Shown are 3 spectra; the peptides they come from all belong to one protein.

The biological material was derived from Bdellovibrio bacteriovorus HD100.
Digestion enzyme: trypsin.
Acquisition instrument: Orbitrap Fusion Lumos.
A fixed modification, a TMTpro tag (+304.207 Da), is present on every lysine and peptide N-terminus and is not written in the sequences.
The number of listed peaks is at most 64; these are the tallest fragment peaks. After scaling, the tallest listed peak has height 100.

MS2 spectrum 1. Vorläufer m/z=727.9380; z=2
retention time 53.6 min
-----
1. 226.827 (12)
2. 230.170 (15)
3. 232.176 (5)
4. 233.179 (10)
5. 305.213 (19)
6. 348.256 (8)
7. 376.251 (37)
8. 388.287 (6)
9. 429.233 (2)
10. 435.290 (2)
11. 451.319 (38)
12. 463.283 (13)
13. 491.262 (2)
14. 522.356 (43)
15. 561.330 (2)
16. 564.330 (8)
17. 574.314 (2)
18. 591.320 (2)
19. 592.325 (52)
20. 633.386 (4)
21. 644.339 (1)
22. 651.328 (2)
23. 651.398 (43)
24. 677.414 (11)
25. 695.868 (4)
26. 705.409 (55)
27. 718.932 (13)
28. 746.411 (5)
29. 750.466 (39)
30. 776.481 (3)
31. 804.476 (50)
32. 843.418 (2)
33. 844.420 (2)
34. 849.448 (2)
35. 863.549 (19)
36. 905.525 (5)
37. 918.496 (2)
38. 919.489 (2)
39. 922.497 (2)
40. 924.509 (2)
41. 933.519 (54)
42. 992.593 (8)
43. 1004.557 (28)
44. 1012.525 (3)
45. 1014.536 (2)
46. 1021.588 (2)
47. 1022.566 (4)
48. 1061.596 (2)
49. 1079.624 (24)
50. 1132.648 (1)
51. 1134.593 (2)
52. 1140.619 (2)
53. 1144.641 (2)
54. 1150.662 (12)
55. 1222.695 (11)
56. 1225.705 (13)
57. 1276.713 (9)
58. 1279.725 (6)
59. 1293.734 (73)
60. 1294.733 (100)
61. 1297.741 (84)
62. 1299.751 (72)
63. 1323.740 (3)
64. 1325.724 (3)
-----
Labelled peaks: 305.213 whole tag; 348.256 a1; 376.251 b1; 429.233 int(SEIV); 435.290 a2; 451.319 y1; 463.283 b2; 522.356 y2; 564.330 a3; 574.314 b3-18; 592.325 b3; 633.386 y3-18; 651.398 y3; 677.414 a4; 705.409 b4; 718.932 precursor-18^2; 750.466 y4; 776.481 a5; 804.476 b5; 863.549 y5; 905.525 a6; 933.519 b6; 992.593 y6; 1004.557 b7; 1079.624 y7
Possible sequences:
  ASEIVEAK, probability 99%

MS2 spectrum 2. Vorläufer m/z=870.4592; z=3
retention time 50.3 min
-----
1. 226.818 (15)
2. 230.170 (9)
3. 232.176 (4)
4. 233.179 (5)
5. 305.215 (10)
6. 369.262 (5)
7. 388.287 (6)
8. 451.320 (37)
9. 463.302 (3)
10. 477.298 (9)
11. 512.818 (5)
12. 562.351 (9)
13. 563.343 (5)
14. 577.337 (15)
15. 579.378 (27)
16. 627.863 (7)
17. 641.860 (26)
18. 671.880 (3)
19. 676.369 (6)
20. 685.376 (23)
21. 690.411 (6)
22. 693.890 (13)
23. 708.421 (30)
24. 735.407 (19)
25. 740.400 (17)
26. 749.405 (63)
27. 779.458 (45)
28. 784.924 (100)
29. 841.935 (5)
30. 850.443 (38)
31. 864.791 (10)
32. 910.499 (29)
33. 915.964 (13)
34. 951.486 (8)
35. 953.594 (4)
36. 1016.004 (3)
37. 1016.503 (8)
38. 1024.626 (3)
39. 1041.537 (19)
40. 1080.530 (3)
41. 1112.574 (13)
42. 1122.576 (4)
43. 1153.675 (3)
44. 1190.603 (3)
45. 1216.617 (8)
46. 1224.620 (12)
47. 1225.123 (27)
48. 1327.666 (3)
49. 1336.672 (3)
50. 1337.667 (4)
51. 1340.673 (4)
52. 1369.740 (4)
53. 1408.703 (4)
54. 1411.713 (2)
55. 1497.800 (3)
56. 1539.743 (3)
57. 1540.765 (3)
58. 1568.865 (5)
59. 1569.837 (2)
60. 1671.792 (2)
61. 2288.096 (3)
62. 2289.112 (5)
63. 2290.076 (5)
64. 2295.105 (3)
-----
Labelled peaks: 305.215 whole tag; 369.262 b1^2; 451.320 y1; 477.298 b3^2; 512.818 b4^2; 562.351 y2-17; 577.337 b5^2; 579.378 y2; 641.860 b6^2; 676.369 b7-18^2; 685.376 b7^2; 690.411 y3-18; 708.421 y3; 740.400 b8-18^2; 749.405 b8^2; 779.458 y4; 784.924 b9^2; 841.935 b10-17^2; 850.443 b10^2; 864.791 precursor-17^3; 910.499 y5; 915.964 b11^2; 951.486 b12^2; 953.594 b3; 1016.004 b13^2; 1024.626 b4; 1041.537 y6; 1112.574 y7; 1153.675 b5; 1327.666 y9; 1369.740 b7; 1497.800 b8
Possible sequences:
  KSEAEESQAMMAEQK, probability 99%

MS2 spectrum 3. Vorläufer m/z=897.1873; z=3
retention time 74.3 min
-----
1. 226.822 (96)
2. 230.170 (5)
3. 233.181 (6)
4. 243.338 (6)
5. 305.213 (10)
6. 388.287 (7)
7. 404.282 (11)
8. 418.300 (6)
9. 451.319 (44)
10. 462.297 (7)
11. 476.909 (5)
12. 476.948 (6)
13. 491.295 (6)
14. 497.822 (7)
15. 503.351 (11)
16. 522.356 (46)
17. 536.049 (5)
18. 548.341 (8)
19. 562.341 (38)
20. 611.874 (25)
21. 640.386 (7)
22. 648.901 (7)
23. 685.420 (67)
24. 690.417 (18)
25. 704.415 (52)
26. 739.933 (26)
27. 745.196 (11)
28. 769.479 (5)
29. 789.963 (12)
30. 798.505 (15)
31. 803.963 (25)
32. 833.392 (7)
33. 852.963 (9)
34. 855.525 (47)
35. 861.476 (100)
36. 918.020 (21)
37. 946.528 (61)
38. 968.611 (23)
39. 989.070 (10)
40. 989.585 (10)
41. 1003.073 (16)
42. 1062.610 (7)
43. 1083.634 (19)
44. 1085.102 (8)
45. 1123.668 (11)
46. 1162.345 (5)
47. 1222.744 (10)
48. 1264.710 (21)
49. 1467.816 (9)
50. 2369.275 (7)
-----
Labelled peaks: 305.213 whole tag; 451.319 y1; 462.297 b2^2; 491.295 b1; 497.822 b3^2; 522.356 y2; 562.341 b4^2; 611.874 b5^2; 640.386 b6^2; 685.420 y3; 704.415 b7^2; 739.933 b8^2; 798.505 y4; 803.963 b9^2; 852.963 b10-17^2; 855.525 y5; 861.476 b10^2; 918.020 b11^2; 946.528 b12^2; 968.611 y6; 1003.073 b13^2; 1083.634 y7; 1123.668 b4; 1222.744 b5; 1264.710 y9-18; 1467.816 y11
Possible sequences:
  WKAEVGQAQDLGIYAK, probability 99%

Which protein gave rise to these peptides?
DUF4340 domain-containing protein (Bd1026, Q6MP40).

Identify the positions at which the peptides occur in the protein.
ASEIVEAK (233-240), WKAEVGQAQDLGIYAK (259-274), KSEAEESQAMMAEQK (311-325).

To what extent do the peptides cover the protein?
39 of 327 residues, which is 12%.